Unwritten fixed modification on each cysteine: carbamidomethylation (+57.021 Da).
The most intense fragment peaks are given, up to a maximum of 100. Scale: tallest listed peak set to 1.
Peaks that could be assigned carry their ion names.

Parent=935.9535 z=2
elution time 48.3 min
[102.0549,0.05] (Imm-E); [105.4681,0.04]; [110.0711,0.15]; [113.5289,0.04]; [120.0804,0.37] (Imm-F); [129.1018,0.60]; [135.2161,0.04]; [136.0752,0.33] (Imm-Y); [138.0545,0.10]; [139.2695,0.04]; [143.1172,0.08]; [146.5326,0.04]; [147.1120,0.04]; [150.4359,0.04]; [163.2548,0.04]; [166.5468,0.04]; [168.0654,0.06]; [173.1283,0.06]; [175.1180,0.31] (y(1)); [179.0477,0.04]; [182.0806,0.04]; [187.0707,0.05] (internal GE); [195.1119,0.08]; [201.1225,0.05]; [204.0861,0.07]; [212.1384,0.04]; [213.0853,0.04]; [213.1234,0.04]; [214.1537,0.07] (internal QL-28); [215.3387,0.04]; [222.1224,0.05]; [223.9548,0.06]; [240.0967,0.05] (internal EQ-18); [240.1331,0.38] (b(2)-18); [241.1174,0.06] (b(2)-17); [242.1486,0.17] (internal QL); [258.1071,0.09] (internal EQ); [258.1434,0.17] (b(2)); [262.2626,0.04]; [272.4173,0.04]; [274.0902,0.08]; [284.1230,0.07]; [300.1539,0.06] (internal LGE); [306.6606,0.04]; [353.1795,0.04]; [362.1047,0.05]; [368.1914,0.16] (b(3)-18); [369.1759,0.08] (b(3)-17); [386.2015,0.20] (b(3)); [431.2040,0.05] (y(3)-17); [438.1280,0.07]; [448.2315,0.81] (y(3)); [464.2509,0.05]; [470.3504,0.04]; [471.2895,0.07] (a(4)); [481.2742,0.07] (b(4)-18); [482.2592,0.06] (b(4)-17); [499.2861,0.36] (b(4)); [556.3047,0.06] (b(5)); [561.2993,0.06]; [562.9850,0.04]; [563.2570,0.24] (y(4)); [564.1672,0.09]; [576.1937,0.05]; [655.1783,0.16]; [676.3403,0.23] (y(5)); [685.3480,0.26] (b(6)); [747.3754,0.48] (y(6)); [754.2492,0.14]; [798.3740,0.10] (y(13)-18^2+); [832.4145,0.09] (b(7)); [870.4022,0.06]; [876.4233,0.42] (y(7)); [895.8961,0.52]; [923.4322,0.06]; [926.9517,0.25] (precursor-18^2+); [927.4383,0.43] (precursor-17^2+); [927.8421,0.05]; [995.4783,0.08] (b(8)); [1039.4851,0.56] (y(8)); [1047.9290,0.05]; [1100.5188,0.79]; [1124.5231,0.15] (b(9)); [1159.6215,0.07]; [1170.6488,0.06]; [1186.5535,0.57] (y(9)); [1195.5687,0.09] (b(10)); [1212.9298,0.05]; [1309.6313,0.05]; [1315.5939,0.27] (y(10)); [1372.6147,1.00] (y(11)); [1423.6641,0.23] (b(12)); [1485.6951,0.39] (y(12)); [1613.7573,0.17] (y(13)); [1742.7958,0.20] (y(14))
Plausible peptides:
#1 KEQLGEFYEALDCLR [confident]
Modifications: only the fixed ones; Protein's organism: Homo sapiens; Precursor neutral mass: 1869.892 Da; Residues whose order the peaks leave open: C13-L14

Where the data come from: Organism of origin: Homo sapiens. Trypsin digestion, strong anion exchange enrichment with 0.4/0.8/1.6 M NaCl elution, chondroitinase ABC partial depolymerization; LC-MS/MS with HCD on Q Exactive (some on Orbitrap Fusion); variable collision energy and sodium adducts. The sample: material: urine. Fragmentation method: HCD.